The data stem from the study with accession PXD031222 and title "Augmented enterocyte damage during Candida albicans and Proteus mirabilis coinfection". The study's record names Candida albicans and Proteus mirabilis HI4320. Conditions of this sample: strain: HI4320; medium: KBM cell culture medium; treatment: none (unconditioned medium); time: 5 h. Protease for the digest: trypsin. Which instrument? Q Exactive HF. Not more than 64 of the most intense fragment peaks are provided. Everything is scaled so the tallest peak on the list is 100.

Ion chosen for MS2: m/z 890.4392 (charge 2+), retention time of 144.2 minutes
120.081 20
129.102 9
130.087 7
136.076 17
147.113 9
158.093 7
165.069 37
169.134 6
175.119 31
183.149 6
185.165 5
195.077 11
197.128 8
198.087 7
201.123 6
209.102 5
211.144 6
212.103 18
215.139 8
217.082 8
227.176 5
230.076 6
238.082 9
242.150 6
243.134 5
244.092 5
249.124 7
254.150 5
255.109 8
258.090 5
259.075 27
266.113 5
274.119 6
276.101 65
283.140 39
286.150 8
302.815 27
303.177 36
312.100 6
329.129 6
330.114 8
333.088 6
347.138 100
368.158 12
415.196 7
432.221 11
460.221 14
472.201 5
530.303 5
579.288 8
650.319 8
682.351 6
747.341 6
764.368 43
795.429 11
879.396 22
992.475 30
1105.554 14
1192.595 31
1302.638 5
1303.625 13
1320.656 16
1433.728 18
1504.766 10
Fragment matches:
- y1+ +R, 175.12
- y2+ +Q, 303.18
- y3+ +E, 432.22
- y4+ +F, 579.29
- y5+ +A, 650.32
- y6+ +N, 764.37
- y7+ +D, 879.40
- y8+ +I, 992.48
- y9+ +I, 1105.55
- y10+ +S, 1192.60
- y11+ +Q, 1320.66
- y12+ +L, 1433.73
- y13+ +A, 1504.77
- b2+ +M(+15.99)Q, 276.10
- b3+ +A, 347.14
- b4+ +L, 460.22
- y1-NH3+, 158.09
- y2-NH3+, 286.15
- y3-NH3+, 415.20
- y6-NH3+, 747.34
- y11-H2O+, 1302.64
- y11-NH3+, 1303.63
- b2-CH4SO+, 212.10
- b2-H2O+, 258.09
- b2-NH3+, 259.08
- b3-CH4SO+, 283.14
- b3-H2O+, 329.13
- b3-NH3+, 330.11
- int(SI), 201.12
- int(II), 227.18
- int(DN), 230.08
- int(LQ), 242.15
- imm(F), 120.08
Candidates:
- M(+15.99)QALQSIIDNAFEQR: 99%
Mods: oxidation on M1
Formula: C75H122N22O26S
Calculated monoisotopic mass: 1778.8621 Da
Mass error: +1.0 ppm
Explained intensity: 70%
Protein: 2,3,4,5-tetrahydropyridine-2,6-dicarboxylate N-succinyltransferase (dapD, B4F2D6)
Species: Proteus mirabilis
Residues the ladder does not order: M1-Q2